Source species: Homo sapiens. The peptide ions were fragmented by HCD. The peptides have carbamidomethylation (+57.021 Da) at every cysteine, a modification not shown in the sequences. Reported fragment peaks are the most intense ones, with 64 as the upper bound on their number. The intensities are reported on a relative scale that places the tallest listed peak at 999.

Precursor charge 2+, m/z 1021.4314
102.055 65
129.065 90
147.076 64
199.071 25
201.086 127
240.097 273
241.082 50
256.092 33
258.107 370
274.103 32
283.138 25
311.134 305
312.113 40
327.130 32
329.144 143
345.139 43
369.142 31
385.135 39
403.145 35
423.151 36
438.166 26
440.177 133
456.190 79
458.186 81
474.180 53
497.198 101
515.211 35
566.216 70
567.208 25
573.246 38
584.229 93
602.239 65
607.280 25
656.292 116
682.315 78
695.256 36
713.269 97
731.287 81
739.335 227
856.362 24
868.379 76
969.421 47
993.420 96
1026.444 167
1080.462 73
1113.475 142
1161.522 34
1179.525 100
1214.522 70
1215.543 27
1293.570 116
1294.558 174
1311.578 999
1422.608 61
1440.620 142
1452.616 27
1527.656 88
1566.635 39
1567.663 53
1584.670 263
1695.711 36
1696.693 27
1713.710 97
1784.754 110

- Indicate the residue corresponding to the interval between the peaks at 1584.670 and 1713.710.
  The interval measures 129.040 and matches glutamate (E), residue mass 129.043.

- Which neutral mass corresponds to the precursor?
  Neutral mass: 2040.848 Da; formula: (m/z − 1.00728) × 2.

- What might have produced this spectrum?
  {"EQAEGSEPTSGTEGPEHSVN": "secure, 99%"}

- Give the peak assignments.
  * 1311.58 = y13
* 258.11 = b2
* 311.13 = b3-H2O
* 240.10 = b2-H2O
* 1584.67 = y16
* 739.34 = y7
* 1294.56 = y13-NH3
* 1026.44 = y10
* 329.14 = b3
* 1440.62 = y14
* 1113.48 = y11
* 440.18 = b4-H2O
* 201.09 = int AE
* 1293.57 = y13-H2O
* 656.29 = y13++
* 1784.75 = y18
* 497.20 = b5-H2O
* 1713.71 = y17
* 713.27 = b7-H2O
* 584.23 = b6-H2O
* 1527.66 = y15
* 458.19 = b4
* 731.29 = b7
* 682.32 = y6
* 868.38 = y8
* 1214.52 = y12
* 602.24 = b6
* 102.06 = a1
* 1422.61 = y14-H2O
* 1567.66 = y16-NH3
* 241.08 = b2-NH3
* 969.42 = y9
* 345.14 = int AEGS
* 312.11 = b3-NH3
* 573.25 = int PTSGTE
* 1695.71 = y17-H2O
* 403.15 = int EGSE
* 515.21 = b5
* 256.09 = int EGS-H2O
* 274.10 = int EGS
* 1696.69 = y17-NH3

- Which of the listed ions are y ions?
  y6, y7, y8, y9, y10, y11, y12, y13, y14, y15, y16, y17 and y18.

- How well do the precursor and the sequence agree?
  We calculate m/z 1021.4327, so the error is -1.3 ppm.